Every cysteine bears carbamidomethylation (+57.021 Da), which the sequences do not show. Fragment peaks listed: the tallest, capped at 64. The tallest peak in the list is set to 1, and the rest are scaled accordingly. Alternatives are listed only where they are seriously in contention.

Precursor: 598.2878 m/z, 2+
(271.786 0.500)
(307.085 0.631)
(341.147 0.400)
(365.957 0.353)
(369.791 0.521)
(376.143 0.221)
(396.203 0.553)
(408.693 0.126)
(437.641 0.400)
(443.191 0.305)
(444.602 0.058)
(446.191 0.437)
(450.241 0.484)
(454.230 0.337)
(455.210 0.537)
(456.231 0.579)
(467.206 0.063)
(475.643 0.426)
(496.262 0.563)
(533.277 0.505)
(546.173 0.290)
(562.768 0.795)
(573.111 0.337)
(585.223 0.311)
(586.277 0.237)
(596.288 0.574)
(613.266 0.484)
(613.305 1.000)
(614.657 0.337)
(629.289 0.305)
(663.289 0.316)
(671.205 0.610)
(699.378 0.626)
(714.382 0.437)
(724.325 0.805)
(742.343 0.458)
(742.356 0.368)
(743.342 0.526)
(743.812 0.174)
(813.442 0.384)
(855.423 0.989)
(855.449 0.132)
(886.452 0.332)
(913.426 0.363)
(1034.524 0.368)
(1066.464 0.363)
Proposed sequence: AGPDLEYFQR (firm, 99%)
Modifications: none
Elemental formula: C54H78N14O17
Intensity explained: 21%
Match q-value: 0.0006
Observed mass: 1194.561 Da
Termini: one end was not made by the enzyme
Fragment annotation:
613.305	y4
562.768	y9 2+
596.288	y4-NH3
450.241	y3
341.147	b4
742.356	y5
454.230	b5
855.449	y6

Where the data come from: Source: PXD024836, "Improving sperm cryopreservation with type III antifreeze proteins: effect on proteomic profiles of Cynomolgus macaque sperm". Experimental condition: organism: Macaca fascicularis; material: sperm. The digestion used trypsin. Instrument: timsTOF Pro.